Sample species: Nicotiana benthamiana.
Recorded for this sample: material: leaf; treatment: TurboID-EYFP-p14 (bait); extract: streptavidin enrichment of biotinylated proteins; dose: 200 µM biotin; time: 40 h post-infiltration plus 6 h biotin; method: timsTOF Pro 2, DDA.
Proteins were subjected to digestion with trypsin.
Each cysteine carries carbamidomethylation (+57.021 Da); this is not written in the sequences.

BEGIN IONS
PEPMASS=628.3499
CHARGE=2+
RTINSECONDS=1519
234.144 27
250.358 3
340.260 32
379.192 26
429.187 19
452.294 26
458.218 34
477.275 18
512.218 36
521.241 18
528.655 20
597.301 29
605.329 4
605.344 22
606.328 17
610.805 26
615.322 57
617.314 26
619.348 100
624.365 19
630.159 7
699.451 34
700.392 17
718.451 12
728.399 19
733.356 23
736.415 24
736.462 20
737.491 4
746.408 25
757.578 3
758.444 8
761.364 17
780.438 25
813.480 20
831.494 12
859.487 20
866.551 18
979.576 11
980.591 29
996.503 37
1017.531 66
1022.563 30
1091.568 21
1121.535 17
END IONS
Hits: {"EFDKILIYSK": "95%"}
Mods: none; Molecular formula: C60H94N12O17; Calculated monoisotopic mass: 1254.6860 Da; Matched intensity: 38%; Bond coverage: 5 of 9
Identified fragments: 234.144 -> y2 +SK; 736.462 -> y6; 979.576 -> y8 +DK; 746.408 -> b6; 859.487 -> b7 +I; 1022.563 -> b8 +Y; 379.192 -> y3-H2O; 718.451 -> y6-H2O; 615.322 -> b5-H2O; 728.399 -> b6-H2O; 1091.568 -> b9-H2O; 831.494 -> a7; 619.348 -> parent-H2O^2; 340.260 -> ILI internal